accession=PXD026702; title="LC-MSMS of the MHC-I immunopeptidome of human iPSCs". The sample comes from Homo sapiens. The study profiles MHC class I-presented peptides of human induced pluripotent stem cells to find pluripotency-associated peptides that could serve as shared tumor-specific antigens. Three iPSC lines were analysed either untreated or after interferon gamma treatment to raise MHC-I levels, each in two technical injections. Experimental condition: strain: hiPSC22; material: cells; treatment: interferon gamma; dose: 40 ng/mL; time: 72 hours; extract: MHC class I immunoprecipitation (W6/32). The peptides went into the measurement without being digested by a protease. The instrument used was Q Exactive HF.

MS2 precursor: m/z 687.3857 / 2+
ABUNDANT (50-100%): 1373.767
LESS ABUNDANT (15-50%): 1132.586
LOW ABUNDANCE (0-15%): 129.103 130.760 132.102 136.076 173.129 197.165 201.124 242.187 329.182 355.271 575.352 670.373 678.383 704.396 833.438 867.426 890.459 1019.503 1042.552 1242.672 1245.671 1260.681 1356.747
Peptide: KLLEGEESRISL - 99%
Share of listed intensity explained: 85%
Cleavages seen: 9 of 11
From protein: Vimentin (VIM, P08670)
Position in protein: 402-413
Species: Homo sapiens
Observed mass: 1372.757 Da
Order not fixed by the main ion series: S8-R9, I10-S11
Matched peaks:
1373.767  p
1132.586  y10
890.459  y8
1019.503  y9
1245.671  y11
1242.672  b11
201.124  y2-H2O
1042.552  b9
575.352  y5
678.383  p-H2O++
704.396  y6
833.438  y7
355.271  b3
242.187  b2
670.373  b6
132.102  y1